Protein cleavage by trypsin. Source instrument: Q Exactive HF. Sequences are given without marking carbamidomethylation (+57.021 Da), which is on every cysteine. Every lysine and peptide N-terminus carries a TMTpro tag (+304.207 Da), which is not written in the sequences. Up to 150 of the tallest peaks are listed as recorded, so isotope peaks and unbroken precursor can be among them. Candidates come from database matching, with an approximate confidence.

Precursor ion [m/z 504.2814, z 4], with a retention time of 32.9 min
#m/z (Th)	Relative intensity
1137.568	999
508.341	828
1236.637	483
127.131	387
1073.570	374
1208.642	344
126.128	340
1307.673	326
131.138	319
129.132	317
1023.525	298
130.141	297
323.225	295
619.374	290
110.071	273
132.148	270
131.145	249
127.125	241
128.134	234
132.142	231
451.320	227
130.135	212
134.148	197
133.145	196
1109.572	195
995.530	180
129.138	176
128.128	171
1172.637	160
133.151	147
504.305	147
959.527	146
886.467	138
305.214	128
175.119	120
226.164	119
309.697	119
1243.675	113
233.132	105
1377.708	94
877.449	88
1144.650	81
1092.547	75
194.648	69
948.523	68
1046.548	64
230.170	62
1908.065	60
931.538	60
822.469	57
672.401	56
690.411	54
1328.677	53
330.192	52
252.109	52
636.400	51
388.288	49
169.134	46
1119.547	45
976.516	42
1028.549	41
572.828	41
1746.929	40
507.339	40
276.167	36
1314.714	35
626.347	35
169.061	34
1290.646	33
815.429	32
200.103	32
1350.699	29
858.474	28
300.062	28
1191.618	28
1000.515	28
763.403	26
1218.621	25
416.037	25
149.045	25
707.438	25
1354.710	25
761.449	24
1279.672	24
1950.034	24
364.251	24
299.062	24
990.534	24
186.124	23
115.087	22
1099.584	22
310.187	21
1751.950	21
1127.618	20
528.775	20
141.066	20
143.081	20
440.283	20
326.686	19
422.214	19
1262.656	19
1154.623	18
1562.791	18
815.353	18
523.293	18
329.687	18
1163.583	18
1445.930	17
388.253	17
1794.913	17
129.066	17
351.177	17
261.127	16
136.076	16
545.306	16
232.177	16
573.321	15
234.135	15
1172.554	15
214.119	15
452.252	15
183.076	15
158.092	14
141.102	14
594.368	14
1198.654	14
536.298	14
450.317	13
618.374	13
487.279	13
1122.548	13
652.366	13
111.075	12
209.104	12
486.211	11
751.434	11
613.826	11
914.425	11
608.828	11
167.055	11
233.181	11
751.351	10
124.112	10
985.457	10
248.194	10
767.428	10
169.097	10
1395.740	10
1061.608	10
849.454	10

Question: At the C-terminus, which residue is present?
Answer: It is lysine (K).

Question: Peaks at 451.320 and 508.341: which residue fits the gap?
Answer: Peak-to-peak difference 57.021; matches glycine (G), residue mass 57.021.

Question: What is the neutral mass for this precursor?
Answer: 2013.096 Da, found by subtracting 1.00728 from the m/z and multiplying the difference by 4.

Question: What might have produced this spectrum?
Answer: M(ox)ISYAHNVAAQGK
Reliability: 0.99

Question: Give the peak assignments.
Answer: y1 (451.32) | y1^2+ (226.16) | y2 (508.34) | y3 (636.40) | y4 (707.44) | b1 (452.25) | b3 (652.37) | b4 (815.43) | b5 (886.47) | b6 (1023.53) | b7 (1137.57) | b8 (1236.64) | b9 (1307.67) | y3-NH3 (619.37) | y3-NH3^2+ (310.19) | y4-NH3 (690.41) | y5-NH3 (761.45) | b4-CH4SO (751.43) | b5-CH4SO (822.47) | b6-CH4SO (959.53) | b7-CH4SO (1073.57) | b7-H2O (1119.55) | b8-CH4SO (1172.64) | b8-H2O (1218.62) | b9-CH4SO (1243.68) | b9-NH3 (1290.65) | b10-CH4SO (1314.71) | a5 (858.47) | a6 (995.53) | a7 (1109.57) | a8 (1208.64) | a9 (1279.67) | int(AA-CO) (115.09) | int(AA) (143.08) | int(NV-CO) (186.12) | int(AQ) (200.10) | int(AH) (209.10) | int(NV) (214.12) | int(HN) (252.11) | int(HNV) (351.18) | int(AHNV) (422.21) | int(YAHN) (486.21) | H immonium (110.07) | Y immonium (136.08) | tag ion (305.21) | reporter ion (126.13) | reporter ion (127.13) | reporter ion (127.13) | reporter ion (128.13) | reporter ion (128.13) | reporter ion (129.13) | reporter ion (129.14) | reporter ion (130.14) | reporter ion (130.14) | reporter ion (131.14) | reporter ion (131.15) | reporter ion (132.14) | reporter ion (132.15) | reporter ion (133.15) | reporter ion (133.15) | reporter ion (134.15) | H immonium M+1 (111.08)

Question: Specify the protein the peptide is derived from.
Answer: Rab GDP dissociation inhibitor alpha (Gdi1, P50398), residues 336 to 348.

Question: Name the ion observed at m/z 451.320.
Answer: What appears at m/z 451.320 is y1, namely the last residue (K), charge 1+.

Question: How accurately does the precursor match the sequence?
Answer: That is an error of +0.1 ppm, since the calculated m/z is 504.2813.